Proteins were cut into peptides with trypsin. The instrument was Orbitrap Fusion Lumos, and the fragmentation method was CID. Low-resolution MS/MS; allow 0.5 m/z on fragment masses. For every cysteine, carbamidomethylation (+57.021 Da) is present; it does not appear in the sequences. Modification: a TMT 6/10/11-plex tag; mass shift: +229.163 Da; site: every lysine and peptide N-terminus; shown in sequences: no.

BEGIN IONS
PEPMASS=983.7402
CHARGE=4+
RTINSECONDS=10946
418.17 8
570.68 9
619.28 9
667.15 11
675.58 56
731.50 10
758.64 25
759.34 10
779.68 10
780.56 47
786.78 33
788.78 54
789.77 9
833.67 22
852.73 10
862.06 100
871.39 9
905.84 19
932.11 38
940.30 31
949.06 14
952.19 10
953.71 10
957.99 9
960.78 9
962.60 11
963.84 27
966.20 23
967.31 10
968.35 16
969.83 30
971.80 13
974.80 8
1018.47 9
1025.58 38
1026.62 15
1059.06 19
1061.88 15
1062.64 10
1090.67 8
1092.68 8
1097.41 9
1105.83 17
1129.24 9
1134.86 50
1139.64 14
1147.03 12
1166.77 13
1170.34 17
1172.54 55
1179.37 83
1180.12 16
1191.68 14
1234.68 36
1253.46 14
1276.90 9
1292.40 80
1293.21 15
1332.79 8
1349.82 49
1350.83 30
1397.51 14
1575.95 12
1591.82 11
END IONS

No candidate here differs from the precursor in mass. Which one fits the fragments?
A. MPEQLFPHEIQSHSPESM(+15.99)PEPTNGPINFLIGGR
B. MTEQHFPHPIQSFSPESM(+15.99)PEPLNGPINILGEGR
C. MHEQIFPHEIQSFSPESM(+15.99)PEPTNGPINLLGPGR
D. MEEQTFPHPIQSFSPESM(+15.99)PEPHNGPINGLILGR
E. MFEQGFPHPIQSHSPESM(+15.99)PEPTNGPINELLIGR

Answer: B

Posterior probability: 98%
Peak annotations: y4 (418.17), y7 (758.64), y8 (871.39), y9 (968.35), y10 (1025.58), y11 (1139.64), y13 (1349.82), y13²⁺ (675.58), y19²⁺ (1018.47), b8²⁺ (619.28), b14²⁺ (949.06), b17²⁺ (1105.83), b18³⁺ (786.78), b20²⁺ (1292.40), b22²⁺ (1397.51), b22³⁺ (932.11), b26³⁺ (1059.06), b28³⁺ (1134.86), b29³⁺ (1172.54), b32³⁺ (1253.46), y13-NH3 (1332.79), b11²⁺ or y15²⁺ (788.78), y16²⁺ or b20³⁺ (862.06), y17²⁺ or b13²⁺ (905.84), y18²⁺ or b23³⁺ (969.83), y20²⁺ or b16²⁺ (1061.88), b18-H2O²⁺ or y22-H2O²⁺ (1170.34), y22²⁺ or b18²⁺ (1179.37), b30³⁺ or y32³⁺ (1191.68), y15 or b11 (1575.95), y10 iso1 (1026.62), y13 iso1 (1350.83)